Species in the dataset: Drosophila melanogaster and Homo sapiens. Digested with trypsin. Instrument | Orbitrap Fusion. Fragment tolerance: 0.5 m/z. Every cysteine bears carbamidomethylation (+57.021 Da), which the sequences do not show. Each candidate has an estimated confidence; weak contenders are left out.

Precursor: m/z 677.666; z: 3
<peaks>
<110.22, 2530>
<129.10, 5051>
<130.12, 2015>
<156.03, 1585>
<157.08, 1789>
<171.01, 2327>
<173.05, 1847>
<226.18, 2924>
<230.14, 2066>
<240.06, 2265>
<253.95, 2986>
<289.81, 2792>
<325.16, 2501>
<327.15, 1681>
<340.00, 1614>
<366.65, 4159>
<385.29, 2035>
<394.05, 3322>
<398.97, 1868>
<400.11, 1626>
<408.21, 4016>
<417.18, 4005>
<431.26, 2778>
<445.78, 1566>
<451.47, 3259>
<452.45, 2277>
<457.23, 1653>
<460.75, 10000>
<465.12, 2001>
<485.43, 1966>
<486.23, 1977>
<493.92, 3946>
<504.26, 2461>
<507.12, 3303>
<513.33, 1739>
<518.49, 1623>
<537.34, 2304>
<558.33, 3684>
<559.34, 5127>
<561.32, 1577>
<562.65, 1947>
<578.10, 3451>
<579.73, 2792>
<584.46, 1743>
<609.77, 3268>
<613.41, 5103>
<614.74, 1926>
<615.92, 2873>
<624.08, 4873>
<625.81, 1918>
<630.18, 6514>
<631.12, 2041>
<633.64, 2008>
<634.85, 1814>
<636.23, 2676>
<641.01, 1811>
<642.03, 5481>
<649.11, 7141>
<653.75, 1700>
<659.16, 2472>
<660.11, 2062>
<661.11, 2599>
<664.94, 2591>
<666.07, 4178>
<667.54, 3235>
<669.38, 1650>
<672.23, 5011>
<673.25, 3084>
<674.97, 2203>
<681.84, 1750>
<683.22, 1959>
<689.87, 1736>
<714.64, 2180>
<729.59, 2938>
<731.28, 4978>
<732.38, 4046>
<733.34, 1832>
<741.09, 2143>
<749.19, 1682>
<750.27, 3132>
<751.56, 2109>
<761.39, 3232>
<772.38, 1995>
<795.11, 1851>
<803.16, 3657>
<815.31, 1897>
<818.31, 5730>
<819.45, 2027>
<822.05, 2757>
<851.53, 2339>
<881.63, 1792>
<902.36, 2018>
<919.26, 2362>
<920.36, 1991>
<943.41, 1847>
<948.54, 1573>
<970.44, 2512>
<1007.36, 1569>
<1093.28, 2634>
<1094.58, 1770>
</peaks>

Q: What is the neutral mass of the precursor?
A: Neutral mass = 3 × (m/z − 1.00728) = 2029.976 Da.

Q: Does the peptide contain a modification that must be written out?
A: No, none.

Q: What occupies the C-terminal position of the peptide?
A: Arginine, i.e. R.

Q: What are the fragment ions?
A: b7^2 = 325.16, b4 = 394.05, y3 = 431.26, b5 = 507.12, b11^2 = 513.33, y4 = 559.34, b6 = 578.10, y5 = 630.18, y5 M+1 = 631.12, b7 = 649.11, y6 = 731.28, b8 = 750.27, y7 = 818.31, y8 = 919.26, b11-18 = 1007.36

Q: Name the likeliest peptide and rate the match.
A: HNAAIAATTSSSTSTAQQQR [0.99]